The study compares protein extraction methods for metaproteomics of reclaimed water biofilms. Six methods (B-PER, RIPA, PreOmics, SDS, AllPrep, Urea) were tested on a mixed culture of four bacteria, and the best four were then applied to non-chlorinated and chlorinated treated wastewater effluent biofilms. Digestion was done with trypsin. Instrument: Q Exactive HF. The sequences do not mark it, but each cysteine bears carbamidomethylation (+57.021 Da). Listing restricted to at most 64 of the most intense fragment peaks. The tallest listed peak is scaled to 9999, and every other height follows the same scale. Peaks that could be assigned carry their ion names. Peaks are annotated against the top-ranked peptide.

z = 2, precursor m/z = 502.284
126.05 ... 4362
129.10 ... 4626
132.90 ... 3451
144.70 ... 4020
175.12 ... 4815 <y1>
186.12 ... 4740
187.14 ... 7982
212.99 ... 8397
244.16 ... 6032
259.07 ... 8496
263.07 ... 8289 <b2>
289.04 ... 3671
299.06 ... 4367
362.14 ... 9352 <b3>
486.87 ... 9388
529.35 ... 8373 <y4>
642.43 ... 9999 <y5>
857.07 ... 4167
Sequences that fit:
  M[+15.9949]DVILLQR [high, 98%]
Mods: oxidation on M1
Calculated monoisotopic mass: 1002.5532 Da
Bonds covered: 4 of 7
Protein: Large ribosomal subunit protein bL9 (rplI, S7WVE4)
Residues: 1-8
Neutral mass: 1002.553 Da
Stretches of unproven order: M1-D2, L5-Q7